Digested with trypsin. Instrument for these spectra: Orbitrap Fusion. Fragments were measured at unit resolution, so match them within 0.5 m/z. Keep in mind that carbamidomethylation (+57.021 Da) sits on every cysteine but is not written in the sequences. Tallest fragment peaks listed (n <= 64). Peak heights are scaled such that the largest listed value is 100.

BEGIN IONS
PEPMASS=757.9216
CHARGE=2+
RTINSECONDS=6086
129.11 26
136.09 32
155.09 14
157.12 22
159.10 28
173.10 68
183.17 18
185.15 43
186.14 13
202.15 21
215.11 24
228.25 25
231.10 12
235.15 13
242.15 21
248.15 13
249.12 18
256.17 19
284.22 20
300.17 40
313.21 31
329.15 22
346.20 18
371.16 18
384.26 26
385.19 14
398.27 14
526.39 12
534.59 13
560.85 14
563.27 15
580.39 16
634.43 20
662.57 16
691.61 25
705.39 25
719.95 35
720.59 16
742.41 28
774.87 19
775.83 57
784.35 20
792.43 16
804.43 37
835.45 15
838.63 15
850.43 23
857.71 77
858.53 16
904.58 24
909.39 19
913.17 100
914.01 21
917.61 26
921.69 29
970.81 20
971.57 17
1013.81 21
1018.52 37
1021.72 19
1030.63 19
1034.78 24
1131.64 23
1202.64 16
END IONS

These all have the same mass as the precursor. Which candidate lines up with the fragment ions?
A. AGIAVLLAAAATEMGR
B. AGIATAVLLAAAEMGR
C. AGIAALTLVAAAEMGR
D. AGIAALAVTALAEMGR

Best fit: C
How many b and y ions does each candidate match? 4 for A, 8 for B, 12 for C and 8 for D.

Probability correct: 0.99
Matched peaks: 129.11 b2 | 157.12 y1-H2O | 215.11 y2-NH3 | 242.15 b3 | 313.21 b4 | 346.20 y3-NH3 | 384.26 b5 | 563.27 y5 | 580.39 b7-H2O | 634.43 y6 | 705.39 y7 | 792.43 b9-H2O | 804.43 y8 | 917.61 y9 | 1018.52 y10 | 1131.64 y11 | 1202.64 y12